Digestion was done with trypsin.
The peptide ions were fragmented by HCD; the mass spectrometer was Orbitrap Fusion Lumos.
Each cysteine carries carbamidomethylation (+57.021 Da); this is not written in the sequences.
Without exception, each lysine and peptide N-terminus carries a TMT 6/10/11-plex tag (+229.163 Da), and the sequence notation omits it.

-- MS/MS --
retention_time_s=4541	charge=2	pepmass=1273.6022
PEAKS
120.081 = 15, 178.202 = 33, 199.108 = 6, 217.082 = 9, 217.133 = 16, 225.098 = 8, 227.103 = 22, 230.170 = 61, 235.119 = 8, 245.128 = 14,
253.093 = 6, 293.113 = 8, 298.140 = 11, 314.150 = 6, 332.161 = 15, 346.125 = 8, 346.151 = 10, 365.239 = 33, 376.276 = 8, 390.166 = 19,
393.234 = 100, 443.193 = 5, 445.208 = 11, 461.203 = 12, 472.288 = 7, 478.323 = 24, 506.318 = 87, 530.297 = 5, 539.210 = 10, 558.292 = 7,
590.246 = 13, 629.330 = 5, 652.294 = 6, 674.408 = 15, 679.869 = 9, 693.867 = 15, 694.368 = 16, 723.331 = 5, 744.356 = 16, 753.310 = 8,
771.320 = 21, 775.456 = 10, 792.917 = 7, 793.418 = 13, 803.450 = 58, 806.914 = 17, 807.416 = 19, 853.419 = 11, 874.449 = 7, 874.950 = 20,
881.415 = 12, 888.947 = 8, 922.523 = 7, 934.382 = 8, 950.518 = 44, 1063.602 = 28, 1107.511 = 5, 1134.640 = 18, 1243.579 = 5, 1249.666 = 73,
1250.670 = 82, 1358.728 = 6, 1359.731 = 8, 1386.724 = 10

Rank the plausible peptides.
YLPAEFLADHPEYPFSEEY
Chance of being right: 99%
Alternative assignments: -

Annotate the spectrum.
imm. F at 120.081; int(PE-CO) at 199.108; int(SE) at 217.082; int(PF-CO) at 217.133; int(DH-CO) at 225.098; int(PE) at 227.103; intact tag at 230.170; int(HP) at 235.119; int(PF) at 245.128; int(DH) at 253.093; y(2)-H2O at 293.113; int(PAE) at 298.140; int(PFS-H2O) at 314.150; int(PFS) at 332.161; int(SEE) at 346.125; a(1) at 365.239; int(PEY) at 390.166; b(1) at 393.234; int(PAEF) at 445.208; int(PFSE) at 461.203; a(2) at 478.323; b(2) at 506.318; int(PAEFL) at 558.292; int(PFSEE) at 590.246; int(PAEFLA) at 629.330; b(4) at 674.408; b(10)^2 at 693.867; b(10)^2 13C at 694.368; y(6)-H2O at 753.310; y(6) at 771.320; a(5) at 775.456; b(5) at 803.450; b(12)^2 at 806.914; b(12)^2 13C at 807.416; a(6) at 922.523; y(7) at 934.382; b(6) at 950.518; b(7) at 1063.602; b(8) at 1134.640; b(9) at 1249.666; b(9) 13C at 1250.670; a(10) at 1358.728; a(10) 13C at 1359.731; b(10) at 1386.724

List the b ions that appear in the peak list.
b1, b2, b4, b5, b6, b7, b8, b9, b10 and b12.

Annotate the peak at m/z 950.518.
The ion at m/z 950.518 is b(6), corresponding to the first 6 residues (YLPAEF), charge 1+.

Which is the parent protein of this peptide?
Aldo-keto reductase family 1, member C12 (Akr1c12, Q91X42), residues 305 to 323.